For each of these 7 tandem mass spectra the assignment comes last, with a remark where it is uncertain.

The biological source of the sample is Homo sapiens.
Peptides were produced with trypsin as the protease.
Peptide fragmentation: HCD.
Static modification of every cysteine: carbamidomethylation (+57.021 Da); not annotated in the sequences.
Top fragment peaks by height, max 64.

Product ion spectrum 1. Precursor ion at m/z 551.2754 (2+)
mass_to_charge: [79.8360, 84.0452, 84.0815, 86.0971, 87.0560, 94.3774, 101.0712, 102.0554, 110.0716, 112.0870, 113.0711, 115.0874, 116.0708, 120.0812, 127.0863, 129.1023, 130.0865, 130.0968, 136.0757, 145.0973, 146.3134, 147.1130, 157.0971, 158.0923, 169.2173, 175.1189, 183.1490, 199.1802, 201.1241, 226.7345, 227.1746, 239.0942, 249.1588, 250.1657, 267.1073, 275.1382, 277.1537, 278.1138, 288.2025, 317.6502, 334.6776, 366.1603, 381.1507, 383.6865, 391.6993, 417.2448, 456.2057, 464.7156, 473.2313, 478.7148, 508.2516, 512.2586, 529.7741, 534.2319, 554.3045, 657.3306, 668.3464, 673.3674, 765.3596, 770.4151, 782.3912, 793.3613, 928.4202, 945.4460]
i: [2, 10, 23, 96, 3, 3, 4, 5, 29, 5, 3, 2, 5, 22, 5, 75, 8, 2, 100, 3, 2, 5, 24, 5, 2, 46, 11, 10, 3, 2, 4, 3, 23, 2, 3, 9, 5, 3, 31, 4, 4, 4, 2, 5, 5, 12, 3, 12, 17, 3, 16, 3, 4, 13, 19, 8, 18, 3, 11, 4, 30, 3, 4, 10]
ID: [+43.0058]-LYNNHEIR
Est. probability: 0.99
Precursor mass error: -0.1 ppm
Bond coverage: 7 of 7
Protein: Heterogeneous nuclear ribonucleoprotein Q (SYNCRIP, O60506)
Precursor neutral mass: 1100.536 Da
Peaks accounted for: 84.05 = imm. E-H2O; 86.10 = imm. L/I; 87.06 = imm. N; 102.06 = imm. E; 110.07 = imm. H; 112.09 = imm. R-NH3; 129.10 = a1; 136.08 = imm. Y; 157.10 = b1; 158.09 = y1-NH3; 175.12 = y1; 267.11 = int(HE); 278.11 = int(YN); 288.20 = y2; 334.68 = y5++; 381.15 = int(NHE); 391.70 = y6++; 417.24 = y3; 464.72 = y7-NH3++; 473.23 = y7++; 554.30 = y4; 668.35 = y5; 765.36 = y6-NH3; 782.39 = y6; 928.42 = y7-NH3; 945.45 = y7

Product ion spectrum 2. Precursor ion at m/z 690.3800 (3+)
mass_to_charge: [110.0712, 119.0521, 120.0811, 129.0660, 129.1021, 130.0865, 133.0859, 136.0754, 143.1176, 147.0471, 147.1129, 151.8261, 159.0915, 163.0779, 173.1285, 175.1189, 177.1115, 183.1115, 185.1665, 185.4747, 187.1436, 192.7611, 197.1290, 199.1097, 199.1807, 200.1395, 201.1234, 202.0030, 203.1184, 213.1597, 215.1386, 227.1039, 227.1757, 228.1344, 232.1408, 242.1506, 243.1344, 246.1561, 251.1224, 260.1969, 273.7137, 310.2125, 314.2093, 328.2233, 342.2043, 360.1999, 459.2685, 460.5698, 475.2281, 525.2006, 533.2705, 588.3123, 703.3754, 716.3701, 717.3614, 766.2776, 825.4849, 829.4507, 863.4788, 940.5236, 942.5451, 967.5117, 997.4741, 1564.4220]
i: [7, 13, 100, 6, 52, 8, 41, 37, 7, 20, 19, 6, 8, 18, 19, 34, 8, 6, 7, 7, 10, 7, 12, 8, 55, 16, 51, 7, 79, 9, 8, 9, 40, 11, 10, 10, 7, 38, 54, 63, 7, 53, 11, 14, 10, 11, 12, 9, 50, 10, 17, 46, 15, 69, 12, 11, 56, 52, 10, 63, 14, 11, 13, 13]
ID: ILTATVDN[+0.9840]ANILLQIDNAR
Est. probability: 0.55
Alternative assignments: ILTATVDNAN[+0.9840]ILLQIDNAR (confidence 0.40)
The site of the modification is ambiguous.
Protein: Keratin, type I cytoskeletal 17 (KRT17, Q04695)
Precursor neutral mass: 2068.118 Da
Peaks accounted for (first sequence): 175.12 = y1; 199.18 = a2; 227.18 = b2; 246.16 = y2; 310.21 = b3-H2O; 328.22 = b3; 360.20 = y3; 475.23 = y4; 588.31 = y5; 716.37 = y6; 829.45 = y7; 942.55 = y8; 997.47 = b10-NH3

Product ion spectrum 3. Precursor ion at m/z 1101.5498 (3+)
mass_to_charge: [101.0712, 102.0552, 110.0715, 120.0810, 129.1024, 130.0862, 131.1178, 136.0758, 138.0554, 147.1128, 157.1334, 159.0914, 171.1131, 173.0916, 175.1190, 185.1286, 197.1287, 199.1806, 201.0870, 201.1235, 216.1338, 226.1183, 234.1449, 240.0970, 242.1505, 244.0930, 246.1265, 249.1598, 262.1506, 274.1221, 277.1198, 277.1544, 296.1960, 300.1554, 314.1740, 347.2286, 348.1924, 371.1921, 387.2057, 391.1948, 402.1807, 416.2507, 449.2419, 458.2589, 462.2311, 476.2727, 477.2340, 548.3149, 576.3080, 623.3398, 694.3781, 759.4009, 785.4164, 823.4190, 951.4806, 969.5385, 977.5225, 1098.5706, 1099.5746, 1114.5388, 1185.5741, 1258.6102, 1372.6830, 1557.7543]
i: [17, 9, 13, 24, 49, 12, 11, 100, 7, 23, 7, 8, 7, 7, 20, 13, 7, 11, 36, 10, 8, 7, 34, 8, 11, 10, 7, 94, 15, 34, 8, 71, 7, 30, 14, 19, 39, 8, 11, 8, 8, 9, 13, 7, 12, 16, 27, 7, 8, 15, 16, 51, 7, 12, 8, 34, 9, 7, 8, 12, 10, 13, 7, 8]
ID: YLAEVAAGDDKKGIVDQSQQAYQEAFEISK with an M+1 precursor
Est. probability: 0.90
Bond coverage: 14 of 29
Protein: 14-3-3 protein zeta/delta (YWHAZ, P63104)
Precursor neutral mass: 3301.628 Da (M+1 peak)
Peaks accounted for: 101.07 = imm. Q; 102.06 = imm. E; 120.08 = imm. F; 129.10 = y1-H2O; 130.09 = y1-NH3; 136.08 = imm. Y; 147.11 = y1; 157.13 = int(LA-CO); 171.11 = int(VA); 173.09 = int(AE-CO); 185.13 = int(LA); 201.09 = int(AE); 201.12 = int(IS); 216.13 = y2-H2O; 234.14 = y2; 242.15 = int(VAA); 244.09 = int(DQ); 249.16 = a2; 277.12 = int(FE); 277.15 = b2; 300.16 = int(AEV); 347.23 = y3; 348.19 = b3; 371.19 = int(AEVA); 449.24 = a4; 458.26 = y4-H2O; 476.27 = y4; 477.23 = b4; 576.31 = b5; 623.34 = y5; 694.38 = y6; 823.42 = y7; 951.48 = y8; 1114.54 = y9; 1185.57 = y10

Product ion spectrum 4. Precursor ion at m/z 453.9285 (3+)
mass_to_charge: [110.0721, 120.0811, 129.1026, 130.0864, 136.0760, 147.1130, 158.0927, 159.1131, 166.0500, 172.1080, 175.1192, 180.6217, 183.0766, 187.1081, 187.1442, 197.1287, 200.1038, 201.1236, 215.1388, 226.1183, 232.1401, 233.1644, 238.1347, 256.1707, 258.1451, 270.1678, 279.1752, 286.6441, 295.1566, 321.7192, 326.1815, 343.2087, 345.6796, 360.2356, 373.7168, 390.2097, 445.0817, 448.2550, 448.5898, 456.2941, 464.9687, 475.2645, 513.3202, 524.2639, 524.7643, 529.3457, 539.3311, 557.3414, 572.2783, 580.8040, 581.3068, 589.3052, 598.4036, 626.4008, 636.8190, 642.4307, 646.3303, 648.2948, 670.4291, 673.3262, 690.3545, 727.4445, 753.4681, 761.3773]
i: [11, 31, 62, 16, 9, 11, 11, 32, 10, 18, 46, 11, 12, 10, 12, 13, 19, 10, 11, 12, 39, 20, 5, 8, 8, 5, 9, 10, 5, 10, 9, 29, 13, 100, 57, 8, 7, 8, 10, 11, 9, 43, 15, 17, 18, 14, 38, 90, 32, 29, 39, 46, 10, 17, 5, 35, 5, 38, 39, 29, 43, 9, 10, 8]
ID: VNKITITNDKGR with an M+1 precursor
Est. probability: 0.65
Alternative assignments: VN[+0.9840]KITITNDKGR (confidence 0.25)
A deamidated peptide is hard to tell from a heavier isotope of the unmodified one.
Protein: Heat shock 70 kDa protein 1-like (HSPA1L, P34931)
Precursor neutral mass: 1358.764 Da (M+1 peak)
Peaks accounted for (first sequence): 158.09 = y1-NH3; 172.11 = y3-NH3++; 175.12 = y1; 180.62 = y3++; 232.14 = y2; 238.13 = y4++; 286.64 = y5-NH3++; 295.16 = y5++; 343.21 = y3-NH3; 345.68 = y6++; 360.24 = y3; 475.26 = y4; 572.28 = y5-NH3; 589.31 = y5; 673.33 = y6-NH3; 690.35 = y6

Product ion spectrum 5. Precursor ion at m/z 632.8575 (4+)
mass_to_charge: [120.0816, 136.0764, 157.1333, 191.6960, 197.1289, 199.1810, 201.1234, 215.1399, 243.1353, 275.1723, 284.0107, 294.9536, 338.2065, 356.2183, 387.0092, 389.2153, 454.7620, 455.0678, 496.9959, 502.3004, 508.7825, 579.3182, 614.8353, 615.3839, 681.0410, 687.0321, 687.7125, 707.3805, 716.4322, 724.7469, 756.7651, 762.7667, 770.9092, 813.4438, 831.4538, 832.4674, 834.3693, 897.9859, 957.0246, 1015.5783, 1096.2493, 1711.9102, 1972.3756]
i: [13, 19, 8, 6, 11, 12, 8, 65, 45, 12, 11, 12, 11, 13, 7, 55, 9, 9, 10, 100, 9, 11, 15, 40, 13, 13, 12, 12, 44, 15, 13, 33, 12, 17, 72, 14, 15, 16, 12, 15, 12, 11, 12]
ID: ELIIGDRQTGKTSIAIDTIINQK with an M+1 precursor
Est. probability: 0.90
Bond coverage: 9 of 22
Protein: ATP synthase F(1) complex subunit alpha, mitochondrial (ATP5F1A, P25705)
Precursor neutral mass: 2527.401 Da (M+1 peak)
Peaks accounted for: 201.12 = int(SI); 215.14 = a2; 243.14 = b2; 275.17 = y2; 338.21 = b3-H2O; 356.22 = b3; 389.22 = y3; 502.30 = y4; 615.38 = y5; 716.43 = y6; 724.75 = y20+++; 813.44 = y7-H2O; 831.45 = y7; 897.99 = b17-NH3++; 957.02 = b18++; 1015.58 = y9

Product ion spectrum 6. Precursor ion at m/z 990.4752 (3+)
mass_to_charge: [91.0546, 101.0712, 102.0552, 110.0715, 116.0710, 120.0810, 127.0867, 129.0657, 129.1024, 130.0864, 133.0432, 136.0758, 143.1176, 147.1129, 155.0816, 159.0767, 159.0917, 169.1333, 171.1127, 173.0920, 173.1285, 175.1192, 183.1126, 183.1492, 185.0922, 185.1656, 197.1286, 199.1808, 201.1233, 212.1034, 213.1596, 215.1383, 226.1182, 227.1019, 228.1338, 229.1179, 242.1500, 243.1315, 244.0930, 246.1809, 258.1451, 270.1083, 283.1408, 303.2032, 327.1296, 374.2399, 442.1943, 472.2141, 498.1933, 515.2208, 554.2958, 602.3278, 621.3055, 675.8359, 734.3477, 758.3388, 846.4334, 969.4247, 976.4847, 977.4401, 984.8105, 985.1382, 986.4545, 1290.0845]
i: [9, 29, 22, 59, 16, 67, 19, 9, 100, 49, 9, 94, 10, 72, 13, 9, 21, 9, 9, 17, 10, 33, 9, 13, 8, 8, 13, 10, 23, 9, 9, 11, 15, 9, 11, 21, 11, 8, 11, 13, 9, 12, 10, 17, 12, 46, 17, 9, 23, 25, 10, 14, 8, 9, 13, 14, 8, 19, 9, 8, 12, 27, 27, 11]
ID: [+43.0058]-RAEDGSVIDYELIDQDARDLYDAGVK
Est. probability: 0.90
Precursor mass error: -0.4 ppm
Bond coverage: 10 of 25
Protein: Annexin A2 (ANXA2, P07355)
Precursor neutral mass: 2968.404 Da
Peaks accounted for: 101.07 = imm. Q; 102.06 = imm. E; 129.10 = y1-H2O; 130.09 = y1-NH3; 136.08 = imm. Y; 147.11 = y1; 228.13 = int(AGV); 244.09 = int(DAG); 246.18 = y2; 303.20 = y3; 374.24 = y4; 498.19 = b4-NH3; 515.22 = b4; 554.30 = y10++; 675.84 = y12++; 758.34 = b7; 846.43 = y15++; 969.42 = b9-NH3; 986.45 = b9; 1290.08 = b22-NH3++

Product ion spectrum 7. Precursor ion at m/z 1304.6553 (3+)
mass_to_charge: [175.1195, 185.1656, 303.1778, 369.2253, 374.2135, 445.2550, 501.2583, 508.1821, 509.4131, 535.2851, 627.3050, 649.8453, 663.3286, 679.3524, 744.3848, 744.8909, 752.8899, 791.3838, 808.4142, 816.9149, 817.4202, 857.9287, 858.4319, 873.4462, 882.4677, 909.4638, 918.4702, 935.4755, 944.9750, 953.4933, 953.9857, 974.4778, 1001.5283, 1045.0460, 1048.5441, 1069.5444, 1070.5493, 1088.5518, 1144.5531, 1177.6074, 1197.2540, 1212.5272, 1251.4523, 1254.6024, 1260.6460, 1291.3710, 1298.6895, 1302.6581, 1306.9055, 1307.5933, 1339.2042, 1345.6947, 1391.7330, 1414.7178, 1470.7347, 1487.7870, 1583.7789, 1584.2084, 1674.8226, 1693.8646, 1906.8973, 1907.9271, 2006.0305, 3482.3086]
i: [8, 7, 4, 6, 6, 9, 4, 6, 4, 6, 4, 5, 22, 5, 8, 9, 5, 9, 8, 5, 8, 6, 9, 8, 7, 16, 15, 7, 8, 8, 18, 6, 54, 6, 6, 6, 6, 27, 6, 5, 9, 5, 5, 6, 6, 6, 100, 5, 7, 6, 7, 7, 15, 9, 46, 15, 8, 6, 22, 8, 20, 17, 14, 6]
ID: QTIAHQQQQLTNLQMAAVTMGFGDPLSPLQSMAAQR with an M+1 precursor
Est. probability: 0.45
Alternative assignments: QTIAHQQQQLTNLQ[+0.9840]MAAVTMGFGDPLSPLQSMAAQR (confidence 0.20); QTIAHQQQQ[+0.9840]LTNLQMAAVTMGFGDPLSPLQSMAAQR (confidence 0.15)
Precursor neutral mass: 3910.944 Da (M+1 peak)
Peaks accounted for (first sequence): 175.12 = y1; 303.18 = y2; 374.21 = y3; 445.26 = y4; 501.26 = y9++; 649.85 = y12++; 663.33 = y6; 679.35 = b6; 744.38 = b13-NH3++; 744.89 = b13-NH3++ M+1; 752.89 = b13++; 791.38 = y7; 808.41 = b14-NH3++; 816.91 = b14++; 817.42 = b14++ M+1; 873.45 = b15-H2O++; 909.46 = b16-NH3++; 935.48 = b8; 944.98 = b17-NH3++; 953.49 = b17++; 1001.53 = y9; 1045.05 = b19-NH3++; 1070.55 = y10-H2O; 1088.55 = y10; 1260.65 = y24++; 1298.69 = y12; 1470.73 = y14; 1487.79 = b13-NH3; 1674.82 = y16; 1906.90 = y18